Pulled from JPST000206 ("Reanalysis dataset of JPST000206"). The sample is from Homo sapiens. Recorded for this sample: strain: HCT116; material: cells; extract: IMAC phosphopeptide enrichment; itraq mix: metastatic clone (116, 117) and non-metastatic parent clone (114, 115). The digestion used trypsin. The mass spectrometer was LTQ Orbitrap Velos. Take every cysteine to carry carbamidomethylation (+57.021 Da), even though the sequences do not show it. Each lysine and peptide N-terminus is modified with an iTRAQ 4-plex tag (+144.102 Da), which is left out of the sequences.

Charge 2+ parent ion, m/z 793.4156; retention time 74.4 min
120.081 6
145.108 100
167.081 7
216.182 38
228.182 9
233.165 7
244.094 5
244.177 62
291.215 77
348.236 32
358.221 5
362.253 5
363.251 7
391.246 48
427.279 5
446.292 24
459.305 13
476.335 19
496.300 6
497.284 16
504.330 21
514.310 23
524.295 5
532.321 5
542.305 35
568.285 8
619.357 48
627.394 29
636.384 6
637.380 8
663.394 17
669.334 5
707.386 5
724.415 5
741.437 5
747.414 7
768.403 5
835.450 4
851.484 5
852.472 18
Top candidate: VFIDQNLS[Phospho]PGK [99%]
Mods: phosphorylation on S8; Precursor error: +0.6 ppm; Backbone bonds with an ion: 7 of 10; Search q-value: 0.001; Taxon: Homo sapiens; Neutral mass: 1584.817 Da; Residues whose order the peaks leave open: N6-P9
Interpreted peaks:
120.081 Imm-F
145.108 tag ion
216.182 a(1)
244.094 int(DQ)
244.177 b(1)
291.215 y(1)
348.236 y(2)
363.251 a(2)
391.246 b(2)
427.279 y(3)-H2O
476.335 a(3)
504.330 b(3)
514.310 y(4)-H3PO4
619.357 b(4)
627.394 y(5)-H3PO4
741.437 y(6)-H3PO4
747.414 b(5)